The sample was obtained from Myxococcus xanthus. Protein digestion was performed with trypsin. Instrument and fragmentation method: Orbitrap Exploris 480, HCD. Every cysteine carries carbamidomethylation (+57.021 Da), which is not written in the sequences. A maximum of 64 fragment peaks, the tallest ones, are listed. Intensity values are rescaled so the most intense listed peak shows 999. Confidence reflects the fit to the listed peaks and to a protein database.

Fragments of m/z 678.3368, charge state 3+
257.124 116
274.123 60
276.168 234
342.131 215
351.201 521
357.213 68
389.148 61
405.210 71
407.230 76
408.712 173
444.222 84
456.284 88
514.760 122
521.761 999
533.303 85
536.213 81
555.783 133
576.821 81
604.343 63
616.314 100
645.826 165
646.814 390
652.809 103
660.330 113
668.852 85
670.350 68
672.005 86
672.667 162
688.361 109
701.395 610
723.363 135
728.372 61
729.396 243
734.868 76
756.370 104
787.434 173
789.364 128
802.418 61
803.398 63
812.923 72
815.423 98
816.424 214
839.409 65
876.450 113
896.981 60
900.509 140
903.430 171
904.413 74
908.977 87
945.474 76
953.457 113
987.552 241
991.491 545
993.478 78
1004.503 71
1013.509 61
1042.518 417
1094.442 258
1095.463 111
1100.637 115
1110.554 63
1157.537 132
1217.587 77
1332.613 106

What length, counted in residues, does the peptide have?
A total of 17 residues.

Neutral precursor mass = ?
Neutral mass = 3 × (m/z − 1.00728) = 2031.989 Da.

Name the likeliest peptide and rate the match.
KVEVCLFDPEDPAKETR
P(correct): 99%

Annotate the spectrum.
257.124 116 unassigned
274.123 60 int. CL
276.168 234 y2
342.131 215 int. DPE
351.201 521 y6²⁺
357.213 68 b3
389.148 61 int. EVC
405.210 71 y3
407.230 76 unassigned
408.712 173 y7²⁺
444.222 84 unassigned
456.284 88 b4
514.760 122 unassigned
521.761 999 y9²⁺
533.303 85 y4
536.213 81 int. CLFD
555.783 133 unassigned
576.821 81 unassigned
604.343 63 y5
616.314 100 b5
645.826 165 unassigned
646.814 390 unassigned
652.809 103 y11²⁺
660.330 113 unassigned
668.852 85 unassigned
670.350 68 unassigned
672.005 86 unassigned
672.667 162 precursor-NH3³⁺
688.361 109 unassigned
701.395 610 y6
723.363 135 unassigned
728.372 61 unassigned
729.396 243 b6
734.868 76 unassigned
756.370 104 unassigned
787.434 173 unassigned
789.364 128 y13²⁺
802.418 61 unassigned
803.398 63 unassigned
812.923 72 unassigned
815.423 98 unassigned
816.424 214 y7
839.409 65 unassigned
876.450 113 b7
896.981 60 unassigned
900.509 140 unassigned
903.430 171 y15²⁺
904.413 74 unassigned
908.977 87 unassigned
945.474 76 y8
953.457 113 unassigned
987.552 241 unassigned
991.491 545 b8
993.478 78 unassigned
1004.503 71 unassigned
1013.509 61 unassigned
1042.518 417 y9
1094.442 258 unassigned
1095.463 111 unassigned
1100.637 115 unassigned
1110.554 63 unassigned
1157.537 132 y10
1217.587 77 b10
1332.613 106 b11

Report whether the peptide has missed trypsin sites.
Yes, 2; the enzyme did not cut after K1 and K14.

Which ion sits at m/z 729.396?
m/z 729.396 is due to b6, that is, the first 6 residues (KVEVCL), charge 1+.

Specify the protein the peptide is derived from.
Glycogen debranching enzyme GlgX (BHS09_07580, A0AAE6FWX4), residues 34 to 50 (not unique: other genes encoding it, 1).